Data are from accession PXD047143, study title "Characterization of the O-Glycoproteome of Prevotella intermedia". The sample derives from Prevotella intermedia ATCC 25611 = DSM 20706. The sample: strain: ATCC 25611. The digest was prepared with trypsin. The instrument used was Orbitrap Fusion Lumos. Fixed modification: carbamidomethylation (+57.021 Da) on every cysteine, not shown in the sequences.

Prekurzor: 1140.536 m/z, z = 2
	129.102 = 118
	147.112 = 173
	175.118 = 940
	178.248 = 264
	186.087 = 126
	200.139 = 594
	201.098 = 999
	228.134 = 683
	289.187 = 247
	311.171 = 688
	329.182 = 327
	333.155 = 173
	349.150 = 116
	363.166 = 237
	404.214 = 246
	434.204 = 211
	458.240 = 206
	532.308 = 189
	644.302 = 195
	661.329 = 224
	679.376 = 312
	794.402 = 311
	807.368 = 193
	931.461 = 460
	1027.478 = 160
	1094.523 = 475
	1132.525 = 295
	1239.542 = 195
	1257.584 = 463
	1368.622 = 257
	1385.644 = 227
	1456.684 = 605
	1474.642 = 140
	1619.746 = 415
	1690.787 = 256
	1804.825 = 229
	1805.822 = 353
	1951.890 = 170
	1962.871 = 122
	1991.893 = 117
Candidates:
1) NLTFNAYAQYYHDFKDAAK (confidence 99%)
Calculated monoisotopic mass: 2279.0647 Da
Matched intensity: 75%
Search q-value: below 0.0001
Measured neutral mass: 2279.057 Da
Residues the ladder does not order: N1-L2
Explained peaks: y1-H2O = 129.10; y1 = 147.11; internal NA = 186.09; a2 = 200.14; b2 = 228.13; y3 = 289.19; b3-H2O = 311.17; b3 = 329.18; internal FNA = 333.16; internal NAY = 349.15; internal TFN = 363.17; y4 = 404.21; internal TFNA = 434.20; b4-H2O = 458.24; y5 = 532.31; b6-NH3 = 644.30; b6 = 661.33; y6 = 679.38; y7 = 794.40; b7-NH3 = 807.37; y8 = 931.46; y9 = 1094.52; y10 = 1257.58; y11-NH3 = 1368.62; y11 = 1385.64; y12 = 1456.68; y13 = 1619.75; y14 = 1690.79; y15 = 1804.83; y15 M+1 = 1805.82; y16 = 1951.89; b16 = 1991.89